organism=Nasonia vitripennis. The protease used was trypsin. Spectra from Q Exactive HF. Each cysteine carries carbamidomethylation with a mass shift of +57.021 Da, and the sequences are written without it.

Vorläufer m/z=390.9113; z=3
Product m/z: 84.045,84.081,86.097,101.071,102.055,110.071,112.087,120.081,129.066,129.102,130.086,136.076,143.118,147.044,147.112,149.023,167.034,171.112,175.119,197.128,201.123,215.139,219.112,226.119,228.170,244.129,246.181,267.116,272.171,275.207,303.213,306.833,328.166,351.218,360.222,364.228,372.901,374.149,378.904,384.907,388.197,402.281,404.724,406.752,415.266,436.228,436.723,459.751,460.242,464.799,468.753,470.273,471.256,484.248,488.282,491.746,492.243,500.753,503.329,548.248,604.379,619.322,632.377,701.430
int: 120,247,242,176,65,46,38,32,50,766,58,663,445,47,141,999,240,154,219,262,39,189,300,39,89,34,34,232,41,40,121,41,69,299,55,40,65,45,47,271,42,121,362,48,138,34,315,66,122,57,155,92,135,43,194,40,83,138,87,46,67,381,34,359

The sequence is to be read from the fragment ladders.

At charge 3+, a precursor m/z of 390.9113 gives a neutral mass of 1169.712 Da.

The y ladder begins at 19.018 (water plus a proton) and is read from the C-terminus:
y1 175.119: +156.101 = R
y2 303.213: +128.094 = K
y3 402.281: +99.068 = V
y4 503.329: +101.048 = T
y5 604.379: +101.050 = T
y6 701.430: +97.051 = P
From: last y ion; to: whole peptide (MH+); difference: 469.29 = an unread stretch

Combined: [469.29]PTTVKR. These steps give only the mass of each gap.

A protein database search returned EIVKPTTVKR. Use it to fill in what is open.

- EIVK: calculated 469.290, observed 469.29
The peptide's calculated mass is 1169.713 Da.

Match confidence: 0.99
Fragment assignments: immonium E-H2O 84.045, immonium K-NH3 84.081, immonium L/I 86.097, a1 102.055, immonium R-NH3 112.087, y1 175.119, a2 215.139, y2 303.213, y6 2+ 351.218, parent-H2O 3+ 384.907, y3 402.281, y7-NH3 2+ 406.752, y7 2+ 415.266, y8 2+ 464.799, y4 503.329, y5 604.379, y6 701.430